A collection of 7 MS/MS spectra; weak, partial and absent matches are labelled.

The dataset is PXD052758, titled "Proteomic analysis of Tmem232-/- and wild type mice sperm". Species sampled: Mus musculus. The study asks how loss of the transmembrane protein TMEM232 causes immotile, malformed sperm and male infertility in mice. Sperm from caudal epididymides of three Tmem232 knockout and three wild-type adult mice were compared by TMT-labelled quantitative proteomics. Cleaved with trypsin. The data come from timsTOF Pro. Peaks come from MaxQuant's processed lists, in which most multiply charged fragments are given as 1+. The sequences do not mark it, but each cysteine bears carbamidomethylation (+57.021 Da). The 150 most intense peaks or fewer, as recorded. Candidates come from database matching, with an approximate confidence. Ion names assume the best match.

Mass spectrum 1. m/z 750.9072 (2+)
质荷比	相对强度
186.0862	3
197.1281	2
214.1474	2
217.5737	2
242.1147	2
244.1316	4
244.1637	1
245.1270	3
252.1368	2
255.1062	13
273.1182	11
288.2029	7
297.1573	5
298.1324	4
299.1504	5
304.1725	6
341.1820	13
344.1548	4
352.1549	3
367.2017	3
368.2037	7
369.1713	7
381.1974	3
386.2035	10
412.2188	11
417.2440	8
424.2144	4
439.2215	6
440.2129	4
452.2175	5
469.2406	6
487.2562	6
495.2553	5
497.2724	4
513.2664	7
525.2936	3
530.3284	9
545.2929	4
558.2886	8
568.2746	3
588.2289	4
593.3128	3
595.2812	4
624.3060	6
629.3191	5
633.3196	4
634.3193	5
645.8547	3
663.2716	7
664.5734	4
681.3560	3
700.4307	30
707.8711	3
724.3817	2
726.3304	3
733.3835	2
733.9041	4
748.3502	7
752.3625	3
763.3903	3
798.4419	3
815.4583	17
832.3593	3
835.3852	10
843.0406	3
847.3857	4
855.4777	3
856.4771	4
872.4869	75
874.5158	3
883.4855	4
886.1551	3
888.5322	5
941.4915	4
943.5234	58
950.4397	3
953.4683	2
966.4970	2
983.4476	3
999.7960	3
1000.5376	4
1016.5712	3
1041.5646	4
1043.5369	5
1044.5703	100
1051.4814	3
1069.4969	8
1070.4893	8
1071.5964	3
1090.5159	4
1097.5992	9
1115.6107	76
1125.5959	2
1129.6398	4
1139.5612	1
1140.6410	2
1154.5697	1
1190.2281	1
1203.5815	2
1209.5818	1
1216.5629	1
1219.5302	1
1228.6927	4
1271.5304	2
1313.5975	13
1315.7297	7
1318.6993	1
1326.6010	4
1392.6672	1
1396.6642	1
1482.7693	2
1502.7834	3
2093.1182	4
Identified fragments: no assignments
Candidate peptides: no peptide assigned

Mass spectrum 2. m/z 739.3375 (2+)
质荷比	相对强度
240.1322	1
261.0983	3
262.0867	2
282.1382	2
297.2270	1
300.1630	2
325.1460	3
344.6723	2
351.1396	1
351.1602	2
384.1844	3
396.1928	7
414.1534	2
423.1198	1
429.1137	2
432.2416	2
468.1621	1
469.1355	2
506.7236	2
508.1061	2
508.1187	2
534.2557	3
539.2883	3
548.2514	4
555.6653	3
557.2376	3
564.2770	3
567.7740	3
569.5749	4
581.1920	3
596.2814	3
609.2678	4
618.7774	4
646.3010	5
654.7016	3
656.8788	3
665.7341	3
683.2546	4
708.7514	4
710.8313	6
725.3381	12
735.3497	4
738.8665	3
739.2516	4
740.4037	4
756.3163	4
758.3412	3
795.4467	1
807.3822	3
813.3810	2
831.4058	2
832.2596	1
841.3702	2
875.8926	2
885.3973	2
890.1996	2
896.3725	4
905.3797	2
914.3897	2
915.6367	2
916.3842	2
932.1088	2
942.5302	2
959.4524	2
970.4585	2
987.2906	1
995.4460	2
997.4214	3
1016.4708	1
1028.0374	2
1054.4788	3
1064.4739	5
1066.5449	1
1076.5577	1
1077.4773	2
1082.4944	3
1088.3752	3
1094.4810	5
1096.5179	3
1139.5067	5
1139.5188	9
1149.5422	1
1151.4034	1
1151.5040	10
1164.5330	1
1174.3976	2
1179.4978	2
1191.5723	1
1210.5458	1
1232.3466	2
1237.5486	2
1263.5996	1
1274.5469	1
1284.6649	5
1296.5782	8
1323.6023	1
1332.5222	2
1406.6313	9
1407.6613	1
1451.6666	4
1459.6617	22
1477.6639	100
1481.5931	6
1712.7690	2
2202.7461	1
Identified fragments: no assignments
Candidate peptides: no peptide assigned

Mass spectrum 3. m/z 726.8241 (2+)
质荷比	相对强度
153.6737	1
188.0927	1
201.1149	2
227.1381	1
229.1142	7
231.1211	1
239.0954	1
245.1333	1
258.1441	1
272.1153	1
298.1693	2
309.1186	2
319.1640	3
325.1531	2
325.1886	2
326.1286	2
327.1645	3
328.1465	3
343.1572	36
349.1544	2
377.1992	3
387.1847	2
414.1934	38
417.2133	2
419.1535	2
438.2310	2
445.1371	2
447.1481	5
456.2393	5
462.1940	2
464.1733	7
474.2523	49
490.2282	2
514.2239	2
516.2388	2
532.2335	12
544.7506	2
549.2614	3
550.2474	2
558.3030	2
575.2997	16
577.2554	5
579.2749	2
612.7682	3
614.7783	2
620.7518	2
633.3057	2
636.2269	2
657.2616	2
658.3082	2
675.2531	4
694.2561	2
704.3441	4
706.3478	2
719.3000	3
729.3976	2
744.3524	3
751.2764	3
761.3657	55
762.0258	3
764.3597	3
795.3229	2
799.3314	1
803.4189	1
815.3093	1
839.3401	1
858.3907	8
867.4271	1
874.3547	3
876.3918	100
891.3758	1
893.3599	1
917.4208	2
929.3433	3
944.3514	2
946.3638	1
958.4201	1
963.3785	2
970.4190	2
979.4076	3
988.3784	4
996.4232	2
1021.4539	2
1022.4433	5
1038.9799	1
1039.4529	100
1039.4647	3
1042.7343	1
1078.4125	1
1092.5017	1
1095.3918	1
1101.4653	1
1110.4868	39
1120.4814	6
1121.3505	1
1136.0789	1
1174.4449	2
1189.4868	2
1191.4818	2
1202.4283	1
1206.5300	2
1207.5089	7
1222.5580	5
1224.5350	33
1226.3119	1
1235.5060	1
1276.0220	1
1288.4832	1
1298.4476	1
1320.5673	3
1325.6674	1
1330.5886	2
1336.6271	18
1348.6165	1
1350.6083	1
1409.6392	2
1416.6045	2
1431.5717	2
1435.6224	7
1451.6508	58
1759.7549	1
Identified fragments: no assignments
Candidate peptides: none found

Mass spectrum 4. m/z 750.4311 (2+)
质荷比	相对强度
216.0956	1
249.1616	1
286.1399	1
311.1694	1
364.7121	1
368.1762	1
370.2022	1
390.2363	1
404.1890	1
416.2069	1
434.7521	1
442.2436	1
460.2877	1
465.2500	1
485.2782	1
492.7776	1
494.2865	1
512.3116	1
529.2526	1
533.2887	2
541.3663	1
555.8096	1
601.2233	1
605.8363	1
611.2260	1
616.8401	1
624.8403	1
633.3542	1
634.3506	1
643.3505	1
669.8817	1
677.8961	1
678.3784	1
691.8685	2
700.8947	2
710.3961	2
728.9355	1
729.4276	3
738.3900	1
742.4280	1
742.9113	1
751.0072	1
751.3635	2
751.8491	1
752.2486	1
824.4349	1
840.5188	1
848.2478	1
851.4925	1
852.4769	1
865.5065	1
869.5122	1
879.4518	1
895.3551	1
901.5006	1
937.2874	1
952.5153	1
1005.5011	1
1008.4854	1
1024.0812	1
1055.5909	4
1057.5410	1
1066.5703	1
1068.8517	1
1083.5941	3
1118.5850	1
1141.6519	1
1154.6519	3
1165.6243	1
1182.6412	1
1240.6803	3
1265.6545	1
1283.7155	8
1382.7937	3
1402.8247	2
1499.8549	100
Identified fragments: no assignments
Candidate peptides: unidentified

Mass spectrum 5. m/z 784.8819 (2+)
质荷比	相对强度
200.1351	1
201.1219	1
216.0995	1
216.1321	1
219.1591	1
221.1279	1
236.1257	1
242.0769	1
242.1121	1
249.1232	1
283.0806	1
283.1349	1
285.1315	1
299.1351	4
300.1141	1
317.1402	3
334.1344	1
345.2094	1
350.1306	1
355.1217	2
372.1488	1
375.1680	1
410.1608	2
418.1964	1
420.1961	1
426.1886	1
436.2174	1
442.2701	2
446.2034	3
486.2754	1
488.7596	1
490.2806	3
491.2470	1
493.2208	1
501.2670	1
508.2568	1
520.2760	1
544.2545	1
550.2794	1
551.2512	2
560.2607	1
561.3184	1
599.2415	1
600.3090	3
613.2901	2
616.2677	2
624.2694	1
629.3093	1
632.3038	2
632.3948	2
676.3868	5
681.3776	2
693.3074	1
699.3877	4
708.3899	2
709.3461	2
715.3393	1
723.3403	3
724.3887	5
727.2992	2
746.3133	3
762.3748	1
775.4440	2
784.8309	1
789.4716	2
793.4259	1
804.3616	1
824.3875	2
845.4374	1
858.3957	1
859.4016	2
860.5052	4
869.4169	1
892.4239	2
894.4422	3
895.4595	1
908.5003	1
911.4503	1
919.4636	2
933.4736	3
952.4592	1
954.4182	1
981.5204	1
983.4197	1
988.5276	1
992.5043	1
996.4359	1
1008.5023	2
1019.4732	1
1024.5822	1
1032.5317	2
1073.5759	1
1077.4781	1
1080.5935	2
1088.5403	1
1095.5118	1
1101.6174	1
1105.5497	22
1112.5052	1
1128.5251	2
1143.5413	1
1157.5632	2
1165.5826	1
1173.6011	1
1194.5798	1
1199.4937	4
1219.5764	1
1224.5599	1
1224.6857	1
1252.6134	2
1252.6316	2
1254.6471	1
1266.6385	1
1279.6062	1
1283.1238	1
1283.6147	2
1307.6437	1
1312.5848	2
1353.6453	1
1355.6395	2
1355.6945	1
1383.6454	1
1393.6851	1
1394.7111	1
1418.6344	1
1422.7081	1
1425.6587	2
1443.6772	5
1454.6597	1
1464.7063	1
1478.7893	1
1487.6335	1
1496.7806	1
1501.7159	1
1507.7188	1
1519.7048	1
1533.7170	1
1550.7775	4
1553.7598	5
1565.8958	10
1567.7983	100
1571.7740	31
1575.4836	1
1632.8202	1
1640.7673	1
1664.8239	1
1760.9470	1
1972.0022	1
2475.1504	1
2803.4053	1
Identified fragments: no assignments
Candidate peptides: none found

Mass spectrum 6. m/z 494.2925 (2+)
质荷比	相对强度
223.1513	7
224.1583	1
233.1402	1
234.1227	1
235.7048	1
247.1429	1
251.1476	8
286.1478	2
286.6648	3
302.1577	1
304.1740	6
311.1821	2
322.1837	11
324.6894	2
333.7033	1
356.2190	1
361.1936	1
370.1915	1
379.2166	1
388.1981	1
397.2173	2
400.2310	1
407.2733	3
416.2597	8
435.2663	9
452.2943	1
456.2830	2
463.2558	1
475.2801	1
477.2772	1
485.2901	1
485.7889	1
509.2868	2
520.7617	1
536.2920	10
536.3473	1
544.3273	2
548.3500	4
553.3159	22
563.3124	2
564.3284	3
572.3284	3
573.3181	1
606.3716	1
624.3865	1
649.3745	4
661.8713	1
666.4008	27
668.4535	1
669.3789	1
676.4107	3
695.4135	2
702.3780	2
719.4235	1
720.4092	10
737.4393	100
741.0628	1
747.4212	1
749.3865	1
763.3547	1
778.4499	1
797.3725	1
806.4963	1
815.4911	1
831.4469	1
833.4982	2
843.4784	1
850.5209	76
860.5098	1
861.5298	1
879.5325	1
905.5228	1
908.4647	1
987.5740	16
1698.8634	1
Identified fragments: no assignments
Candidate peptides: not identified

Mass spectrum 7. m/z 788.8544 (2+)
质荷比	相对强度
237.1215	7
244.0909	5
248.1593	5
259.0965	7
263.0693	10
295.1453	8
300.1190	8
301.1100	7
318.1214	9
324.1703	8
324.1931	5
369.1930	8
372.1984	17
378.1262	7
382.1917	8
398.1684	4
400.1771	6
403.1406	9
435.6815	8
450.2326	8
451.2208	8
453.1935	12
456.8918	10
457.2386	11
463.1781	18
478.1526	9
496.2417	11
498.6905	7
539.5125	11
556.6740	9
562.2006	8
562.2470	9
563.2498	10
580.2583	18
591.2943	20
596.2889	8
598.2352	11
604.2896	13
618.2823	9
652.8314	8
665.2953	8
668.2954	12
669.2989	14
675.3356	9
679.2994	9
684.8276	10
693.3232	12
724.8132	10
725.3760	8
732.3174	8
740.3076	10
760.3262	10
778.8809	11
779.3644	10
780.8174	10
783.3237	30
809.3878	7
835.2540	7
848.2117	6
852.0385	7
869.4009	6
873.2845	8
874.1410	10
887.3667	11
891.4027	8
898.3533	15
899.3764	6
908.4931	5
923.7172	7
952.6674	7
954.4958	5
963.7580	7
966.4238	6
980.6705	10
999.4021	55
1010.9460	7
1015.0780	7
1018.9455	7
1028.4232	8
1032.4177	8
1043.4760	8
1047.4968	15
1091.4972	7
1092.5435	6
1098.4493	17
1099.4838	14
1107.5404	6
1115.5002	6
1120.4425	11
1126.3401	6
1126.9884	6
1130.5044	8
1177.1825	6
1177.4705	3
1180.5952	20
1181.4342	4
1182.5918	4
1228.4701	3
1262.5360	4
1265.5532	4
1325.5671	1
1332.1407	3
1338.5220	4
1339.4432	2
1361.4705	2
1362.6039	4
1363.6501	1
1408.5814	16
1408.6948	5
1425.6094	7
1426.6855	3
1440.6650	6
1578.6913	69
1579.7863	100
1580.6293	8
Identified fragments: no assignments
Candidate peptides: unidentified